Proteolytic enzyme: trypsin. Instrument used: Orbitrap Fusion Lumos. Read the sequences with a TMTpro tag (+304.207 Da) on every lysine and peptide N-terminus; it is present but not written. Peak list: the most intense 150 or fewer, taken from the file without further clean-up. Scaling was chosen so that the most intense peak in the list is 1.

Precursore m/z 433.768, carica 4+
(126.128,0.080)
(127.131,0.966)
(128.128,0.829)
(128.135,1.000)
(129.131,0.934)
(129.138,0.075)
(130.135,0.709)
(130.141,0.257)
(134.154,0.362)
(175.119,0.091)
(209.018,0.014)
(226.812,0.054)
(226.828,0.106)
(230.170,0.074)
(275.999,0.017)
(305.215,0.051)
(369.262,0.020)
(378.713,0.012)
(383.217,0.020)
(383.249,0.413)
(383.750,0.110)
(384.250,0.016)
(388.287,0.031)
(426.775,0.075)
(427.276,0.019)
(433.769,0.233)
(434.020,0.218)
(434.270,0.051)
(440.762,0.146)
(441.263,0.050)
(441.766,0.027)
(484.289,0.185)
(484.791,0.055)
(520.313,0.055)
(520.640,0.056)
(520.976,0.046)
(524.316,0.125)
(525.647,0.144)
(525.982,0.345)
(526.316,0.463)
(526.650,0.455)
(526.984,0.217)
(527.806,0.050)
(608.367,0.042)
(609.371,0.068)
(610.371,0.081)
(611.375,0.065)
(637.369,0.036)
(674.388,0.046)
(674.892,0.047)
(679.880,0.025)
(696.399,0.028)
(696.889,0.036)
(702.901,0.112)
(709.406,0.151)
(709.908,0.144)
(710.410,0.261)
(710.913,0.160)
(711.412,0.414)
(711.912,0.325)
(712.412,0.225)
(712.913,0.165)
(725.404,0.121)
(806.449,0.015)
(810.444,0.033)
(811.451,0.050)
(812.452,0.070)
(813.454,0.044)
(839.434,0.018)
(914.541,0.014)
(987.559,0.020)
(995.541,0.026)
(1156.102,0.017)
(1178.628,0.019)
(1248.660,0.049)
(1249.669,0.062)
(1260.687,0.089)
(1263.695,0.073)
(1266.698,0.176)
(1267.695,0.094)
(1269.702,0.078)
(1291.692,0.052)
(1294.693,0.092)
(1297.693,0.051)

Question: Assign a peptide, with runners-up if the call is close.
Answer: KDDSAKR
Chance of being right: 98%

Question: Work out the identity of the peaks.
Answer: 175.119 is y1 +R | 383.249 is y4++ +SAK | 440.762 is y5++ +D | 995.541 is y6 +D | 369.262 is b1++ +K | 426.775 is b2++ +D | 484.289 is b3++ +D | 527.806 is b4++ +S | 433.769 is parent++++ | 305.215 is whole tag | 126.128 is tag reporter | 127.131 is tag reporter | 128.128 is tag reporter | 128.135 is tag reporter | 129.131 is tag reporter | 129.138 is tag reporter | 130.135 is tag reporter | 130.141 is tag reporter | 134.154 is tag reporter | 383.750 is y4++ isotope | 384.250 is y4++ 2nd isotope | 427.276 is b2++ isotope | 434.020 is parent++++ isotope | 434.270 is parent++++ 2nd isotope | 441.263 is y5++ isotope | 441.766 is y5++ 2nd isotope | 484.791 is b3++ isotope

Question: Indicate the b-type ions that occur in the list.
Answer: b1, b2, b3 and b4.

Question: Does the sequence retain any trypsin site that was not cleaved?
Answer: 2, after K1 and K6.

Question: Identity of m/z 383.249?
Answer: The peak at m/z 383.249 is y4++: the last 4 residues (SAKR), charge 2+.

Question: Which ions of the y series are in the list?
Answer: y1, y4, y5 and y6.